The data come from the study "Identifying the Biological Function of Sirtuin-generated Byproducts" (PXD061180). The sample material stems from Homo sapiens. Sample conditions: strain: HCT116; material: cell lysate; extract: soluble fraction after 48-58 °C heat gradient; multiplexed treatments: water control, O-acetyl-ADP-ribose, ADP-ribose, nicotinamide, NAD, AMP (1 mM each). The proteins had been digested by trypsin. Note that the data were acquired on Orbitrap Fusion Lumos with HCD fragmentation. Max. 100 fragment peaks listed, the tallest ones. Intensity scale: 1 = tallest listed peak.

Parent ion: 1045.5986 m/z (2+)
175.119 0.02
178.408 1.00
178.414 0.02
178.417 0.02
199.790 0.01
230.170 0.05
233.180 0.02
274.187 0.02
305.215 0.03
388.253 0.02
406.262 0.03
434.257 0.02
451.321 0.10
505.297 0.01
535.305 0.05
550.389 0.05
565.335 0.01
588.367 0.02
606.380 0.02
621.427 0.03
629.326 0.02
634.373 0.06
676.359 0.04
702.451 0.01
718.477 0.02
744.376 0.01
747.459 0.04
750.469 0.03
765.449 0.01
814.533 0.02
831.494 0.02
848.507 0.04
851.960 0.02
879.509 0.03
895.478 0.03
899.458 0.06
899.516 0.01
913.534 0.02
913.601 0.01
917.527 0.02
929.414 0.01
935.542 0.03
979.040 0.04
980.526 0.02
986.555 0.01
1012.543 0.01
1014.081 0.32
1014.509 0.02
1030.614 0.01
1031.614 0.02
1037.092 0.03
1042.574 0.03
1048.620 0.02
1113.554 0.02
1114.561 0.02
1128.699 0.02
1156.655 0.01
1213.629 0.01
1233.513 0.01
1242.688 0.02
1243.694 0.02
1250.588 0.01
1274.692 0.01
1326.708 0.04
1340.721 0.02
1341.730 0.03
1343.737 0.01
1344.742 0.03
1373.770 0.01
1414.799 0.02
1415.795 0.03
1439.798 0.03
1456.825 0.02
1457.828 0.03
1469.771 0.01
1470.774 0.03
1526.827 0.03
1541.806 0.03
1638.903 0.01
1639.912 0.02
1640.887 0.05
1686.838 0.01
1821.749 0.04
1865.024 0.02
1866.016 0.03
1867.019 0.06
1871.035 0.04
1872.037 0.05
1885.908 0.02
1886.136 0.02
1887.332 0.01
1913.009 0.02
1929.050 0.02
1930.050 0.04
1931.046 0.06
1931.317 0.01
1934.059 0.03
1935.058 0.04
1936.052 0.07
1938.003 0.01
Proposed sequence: [+304.2071]-TEVLTSLYEEAVK[+304.2071] (very strong)
Modified residues: a TMTpro tag on the N-terminus and a TMTpro tag on K13
Chemical formula: C82[13C]14H158N16[15N]4O30
Calculated monoisotopic mass: 2089.1804 Da
Mass error: +1.1 ppm
Explained intensity: 23%
Backbone bonds with an ion: 12 of 12
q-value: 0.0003
Protein match: Alpha-2-macroglobulin (A2M, Q7SIH1)
Observed mass: 2089.183 Da
Ion assignments:
cleaved tag: 305.215
b1: 406.262
y1: 451.321
b2: 535.305
y2: 550.389
a3: 606.380
y3: 621.427
b3: 634.373
b4: 747.459
y4: 750.469
b5: 848.507
y5: 879.509
b6-H2O: 917.527
b6: 935.542
b7-H2O: 1030.614
b7-H2O M+1: 1031.614
prec-NH3++: 1037.092
y6: 1042.574
b7: 1048.620
y8: 1242.688
y8 M+1: 1243.694
y9-NH3: 1326.708
b9: 1340.721
y9: 1343.737
y10-NH3: 1439.798
y10: 1456.825
y10 M+1: 1457.828
b10: 1469.771